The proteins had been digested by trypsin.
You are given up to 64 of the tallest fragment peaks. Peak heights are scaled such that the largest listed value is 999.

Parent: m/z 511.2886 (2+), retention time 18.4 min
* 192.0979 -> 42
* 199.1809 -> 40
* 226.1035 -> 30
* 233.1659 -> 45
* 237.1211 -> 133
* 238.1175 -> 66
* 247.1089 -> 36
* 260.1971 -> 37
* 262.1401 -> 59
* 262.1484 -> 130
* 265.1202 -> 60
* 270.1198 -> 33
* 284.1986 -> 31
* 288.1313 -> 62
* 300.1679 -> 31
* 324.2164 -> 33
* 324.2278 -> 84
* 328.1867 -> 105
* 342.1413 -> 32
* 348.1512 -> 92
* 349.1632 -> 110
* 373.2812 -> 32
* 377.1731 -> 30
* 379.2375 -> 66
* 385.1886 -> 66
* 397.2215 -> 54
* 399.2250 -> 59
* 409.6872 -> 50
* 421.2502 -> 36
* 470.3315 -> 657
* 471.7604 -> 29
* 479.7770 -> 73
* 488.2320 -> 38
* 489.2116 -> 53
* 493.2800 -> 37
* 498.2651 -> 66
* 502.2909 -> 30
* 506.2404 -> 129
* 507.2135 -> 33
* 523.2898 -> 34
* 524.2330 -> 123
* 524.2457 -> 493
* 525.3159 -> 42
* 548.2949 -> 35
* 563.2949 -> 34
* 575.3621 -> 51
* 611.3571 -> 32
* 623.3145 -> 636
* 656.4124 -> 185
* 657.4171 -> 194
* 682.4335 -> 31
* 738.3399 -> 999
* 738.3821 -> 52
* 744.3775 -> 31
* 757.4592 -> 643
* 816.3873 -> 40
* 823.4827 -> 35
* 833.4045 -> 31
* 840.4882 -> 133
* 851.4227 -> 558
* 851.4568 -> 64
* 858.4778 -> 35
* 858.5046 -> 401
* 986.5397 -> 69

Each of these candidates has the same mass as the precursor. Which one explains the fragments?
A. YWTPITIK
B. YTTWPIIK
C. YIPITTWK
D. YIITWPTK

Result: B, YTTWPIIK.

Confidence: 0.99
Labelled peaks: a2 at 237.1211; b2-H2O at 247.1089; y2 at 260.1971; b2 at 265.1202; internal-PII at 324.2278; b3-H2O at 348.1512; y3 at 373.2812; y6++ at 379.2375; internal-TWP at 385.1886; internal-WPI at 397.2215; y7-NH3++ at 421.2502; y4 at 470.3315; prec-H2O++ at 502.2909; y5 at 656.4124; b6-H2O at 744.3775; y6 at 757.4592; y7-H2O at 840.4882; y7 at 858.5046